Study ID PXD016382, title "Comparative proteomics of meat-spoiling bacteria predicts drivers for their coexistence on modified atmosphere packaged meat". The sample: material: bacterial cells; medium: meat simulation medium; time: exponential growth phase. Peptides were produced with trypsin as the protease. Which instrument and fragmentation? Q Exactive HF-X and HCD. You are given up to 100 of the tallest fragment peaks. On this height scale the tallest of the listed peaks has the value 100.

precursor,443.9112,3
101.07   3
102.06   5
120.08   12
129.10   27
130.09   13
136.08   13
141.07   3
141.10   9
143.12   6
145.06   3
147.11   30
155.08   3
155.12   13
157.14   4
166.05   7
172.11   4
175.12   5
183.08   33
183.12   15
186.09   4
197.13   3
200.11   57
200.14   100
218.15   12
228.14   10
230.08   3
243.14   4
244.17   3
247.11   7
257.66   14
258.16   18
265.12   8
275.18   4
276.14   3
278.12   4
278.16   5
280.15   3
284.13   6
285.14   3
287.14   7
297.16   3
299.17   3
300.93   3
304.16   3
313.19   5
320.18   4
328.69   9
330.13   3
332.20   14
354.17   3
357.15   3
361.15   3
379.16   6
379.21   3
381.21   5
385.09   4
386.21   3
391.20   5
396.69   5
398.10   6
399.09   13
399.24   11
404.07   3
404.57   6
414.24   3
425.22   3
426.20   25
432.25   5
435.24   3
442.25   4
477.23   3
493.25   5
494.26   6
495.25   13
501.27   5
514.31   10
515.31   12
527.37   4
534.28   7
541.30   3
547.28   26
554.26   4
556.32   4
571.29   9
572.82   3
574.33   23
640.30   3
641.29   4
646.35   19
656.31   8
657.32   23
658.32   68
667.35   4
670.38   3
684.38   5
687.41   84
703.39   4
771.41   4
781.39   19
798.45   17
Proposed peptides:
1) ANKQELVDS[+27.9949]VAK [40%]
Interpreted peaks: imm(Q) 101.07, imm(E) 102.06, y1-H2O 129.10, y1-NH3 130.09, y1 147.11, b2 186.09, y2-H2O 200.14, y2 218.15, b3-NH3 297.16, y4-H2O 414.24, b4-NH3 425.22, y4 432.25, b4 442.25, y5 547.28, b5-NH3 554.26, b5 571.29, y10²⁺ 572.82, y6 646.35, b6-NH3 667.35, b6 684.38